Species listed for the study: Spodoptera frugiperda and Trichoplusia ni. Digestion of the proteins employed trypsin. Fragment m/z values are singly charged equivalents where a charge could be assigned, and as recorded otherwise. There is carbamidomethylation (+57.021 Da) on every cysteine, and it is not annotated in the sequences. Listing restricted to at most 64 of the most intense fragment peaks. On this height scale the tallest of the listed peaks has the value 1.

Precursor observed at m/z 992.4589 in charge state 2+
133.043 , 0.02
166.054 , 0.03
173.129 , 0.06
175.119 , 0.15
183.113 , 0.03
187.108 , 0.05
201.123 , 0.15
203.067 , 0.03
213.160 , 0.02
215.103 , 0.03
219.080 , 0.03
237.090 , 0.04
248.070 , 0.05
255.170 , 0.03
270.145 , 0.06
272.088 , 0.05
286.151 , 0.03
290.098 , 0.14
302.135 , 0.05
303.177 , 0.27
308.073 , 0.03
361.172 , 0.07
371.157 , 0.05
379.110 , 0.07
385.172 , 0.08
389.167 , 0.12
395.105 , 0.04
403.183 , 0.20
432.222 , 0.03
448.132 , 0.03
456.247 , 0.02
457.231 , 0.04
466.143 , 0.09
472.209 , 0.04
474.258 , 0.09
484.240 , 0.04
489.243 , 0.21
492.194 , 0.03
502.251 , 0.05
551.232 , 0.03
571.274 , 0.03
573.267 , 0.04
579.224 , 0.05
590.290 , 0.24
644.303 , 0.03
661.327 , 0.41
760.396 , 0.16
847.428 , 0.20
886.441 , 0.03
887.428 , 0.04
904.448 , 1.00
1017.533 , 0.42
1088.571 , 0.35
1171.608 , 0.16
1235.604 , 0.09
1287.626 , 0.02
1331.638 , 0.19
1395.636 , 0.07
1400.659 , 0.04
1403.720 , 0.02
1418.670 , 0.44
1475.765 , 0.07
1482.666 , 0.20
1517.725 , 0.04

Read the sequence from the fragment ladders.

The 2+ precursor at m/z 992.4589 corresponds to a neutral mass of 1982.903 Da.

The y-ion series, read from the C-terminus, with a start of 19.018 (water plus a proton):
y1 175.119: +156.101 = R
y2 303.177: +128.058 = Q
y3 432.222: +129.045 = E
y4 489.243: +57.021 = G
y5 590.290: +101.047 = T
y6 661.327: +71.037 = A
y7 760.396: +99.069 = V
y8 847.428: +87.032 = S
y9 904.448: +57.020 = G
y10 1017.533: +113.085 = L/I
y11 1088.571: +71.038 = A
y12 1235.604: +147.033 = M(+15.99)
y13 1395.636: +160.032 = C(+57.02)
y14 1482.666: +87.030 = S
Subtract the last y ion from the whole peptide (MH+): 501.24 = an unresolved gap

b series, read from the N-terminus, beginning at a proton (1.007):
b2 201.123: +200.116 = perhaps L/I + S, or T + V (order unknown)
b4 403.183: +202.060 = perhaps A + M, or D + S (order unknown)
b5 502.251: +99.068 = V

These singly charged ions give only part of the sequence: [200.116][202.060]VSCM(+15.99)ALGSVATGEQR. Each L may be isoleucine.

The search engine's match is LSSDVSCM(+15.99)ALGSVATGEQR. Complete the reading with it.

Gap 200.116 -> LS (200.116)
Gap 202.060 -> SD (202.059)
The whole peptide comes to 1982.904 Da, against 1982.903 measured.

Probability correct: 99%
Fragment annotation:
imm. C(cam) 133.04
a2 173.13
y1 175.12
b2-H2O 183.11
internal VS 187.11
b2 201.12
internal SD 203.07
internal DV 215.10
internal M(+15.99)A 219.08
internal SC 248.07
b3-H2O 270.15
internal SSD-H2O 272.09
y2-NH3 286.15
internal SSD 290.10
internal SDV 302.14
y2 303.18
internal CM(+15.99) 308.07
internal CM(+15.99)A 379.11
b4-H2O 385.17
internal SSDV 389.17
internal SCM(+15.99) 395.11
b4 403.18
y3 432.22
internal SCM(+15.99)A 466.14
a5 474.26
b5-H2O 484.24
y4 489.24
internal CM(+15.99)AL 492.19
b5 502.25
b6-H2O 571.27
y5-NH3 573.27
y5 590.29
y6-NH3 644.30
y6 661.33
y7 760.40
y8 847.43
y9-H2O 886.44
y9-NH3 887.43
y9 904.45
y10 1017.53
y11 1088.57
y12-CH4SO 1171.61
y12 1235.60
y13-CH4SO 1331.64
y13 1395.64
y14-CH4SO 1418.67
y14 1482.67